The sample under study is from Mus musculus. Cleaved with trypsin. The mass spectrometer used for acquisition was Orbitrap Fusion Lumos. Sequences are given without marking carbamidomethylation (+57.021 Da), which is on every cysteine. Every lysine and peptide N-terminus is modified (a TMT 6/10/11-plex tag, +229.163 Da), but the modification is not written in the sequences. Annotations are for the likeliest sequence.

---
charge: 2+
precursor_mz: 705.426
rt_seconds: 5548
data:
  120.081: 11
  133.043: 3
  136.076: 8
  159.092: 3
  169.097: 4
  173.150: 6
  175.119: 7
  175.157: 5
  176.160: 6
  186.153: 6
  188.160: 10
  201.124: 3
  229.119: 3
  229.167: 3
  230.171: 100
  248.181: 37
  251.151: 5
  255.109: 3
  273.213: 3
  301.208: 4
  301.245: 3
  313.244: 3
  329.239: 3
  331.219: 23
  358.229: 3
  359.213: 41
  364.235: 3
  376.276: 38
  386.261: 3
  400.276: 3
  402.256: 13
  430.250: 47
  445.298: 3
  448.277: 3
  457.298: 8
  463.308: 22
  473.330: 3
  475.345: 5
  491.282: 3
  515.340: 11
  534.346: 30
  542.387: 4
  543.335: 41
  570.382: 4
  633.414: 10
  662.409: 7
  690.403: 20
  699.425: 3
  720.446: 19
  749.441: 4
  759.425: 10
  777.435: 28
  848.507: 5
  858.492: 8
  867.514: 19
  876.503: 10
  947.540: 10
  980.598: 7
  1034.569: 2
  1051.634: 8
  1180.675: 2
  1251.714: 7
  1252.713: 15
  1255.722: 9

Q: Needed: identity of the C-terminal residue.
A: It is lysine (K).

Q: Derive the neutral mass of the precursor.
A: The m/z less the proton mass (1.00728), all multiplied by 2, is 1408.837 Da.

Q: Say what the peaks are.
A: 376.276 = y_1, 463.308 = y_2, 534.346 = y_3, 633.414 = y_4, 720.446 = y_5, 867.514 = y_6, 980.598 = y_7, 1051.634 = y_8, 359.213 = b_1, 430.250 = b_2, 543.335 = b_3, 690.403 = b_4, 777.435 = b_5, 876.503 = b_6, 947.540 = b_7, 1034.569 = b_8, 445.298 = y_2-H2O, 759.425 = b_5-H2O, 858.492 = b_6-H2O, 331.219 = a_1, 402.256 = a_2, 515.340 = a_3, 662.409 = a_4, 749.441 = a_5, 848.507 = a_6, 120.081 = F immonium, 230.171 = cleaved tag

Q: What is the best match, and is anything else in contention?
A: EALFSVASK
ID confidence: near certain